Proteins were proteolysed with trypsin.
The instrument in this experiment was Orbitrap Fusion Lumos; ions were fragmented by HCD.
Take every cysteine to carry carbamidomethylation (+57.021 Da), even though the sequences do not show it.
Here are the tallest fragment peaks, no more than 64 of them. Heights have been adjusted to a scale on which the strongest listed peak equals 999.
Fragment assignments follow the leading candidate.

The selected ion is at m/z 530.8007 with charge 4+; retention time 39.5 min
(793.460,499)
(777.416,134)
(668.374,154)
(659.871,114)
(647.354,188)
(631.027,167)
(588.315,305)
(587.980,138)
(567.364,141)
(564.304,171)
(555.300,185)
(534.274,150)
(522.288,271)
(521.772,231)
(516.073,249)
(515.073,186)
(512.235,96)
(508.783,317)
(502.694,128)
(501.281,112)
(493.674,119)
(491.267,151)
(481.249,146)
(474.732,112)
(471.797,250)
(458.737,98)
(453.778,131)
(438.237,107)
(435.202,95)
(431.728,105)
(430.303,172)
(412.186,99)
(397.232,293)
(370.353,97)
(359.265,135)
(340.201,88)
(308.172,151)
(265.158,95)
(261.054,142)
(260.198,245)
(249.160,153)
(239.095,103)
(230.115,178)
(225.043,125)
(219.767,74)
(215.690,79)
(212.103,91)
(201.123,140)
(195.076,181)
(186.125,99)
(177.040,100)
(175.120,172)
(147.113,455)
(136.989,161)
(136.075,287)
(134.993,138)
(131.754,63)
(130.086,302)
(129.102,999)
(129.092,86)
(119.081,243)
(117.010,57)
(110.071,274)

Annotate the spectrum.
110.071 (immonium H), 129.102 (y1-H2O), 130.086 (y1-NH3), 147.113 (y1), 212.103 (b2-H2O), 230.115 (b2), 260.198 (y2), 265.158 (y7+++), 308.172 (int. HAV), 340.201 (b3-H2O), 359.265 (y3), 397.232 (y7++), 430.303 (y4), 435.202 (int. PEHA), 453.778 (y8++), 564.304 (b15+++), 567.364 (y5), 587.980 (b16+++), 631.027 (y17+++), 647.354 (int. PEHAVL), 668.374 (y12++), 777.416 (b14++), 793.460 (y7)

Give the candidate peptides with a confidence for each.
1. TQKKAEVEGKDLPEHAVLK	0.99

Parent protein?
Heterogeneous nuclear ribonucleoprotein U (HNRNPU, Q00839), residues 617 to 635.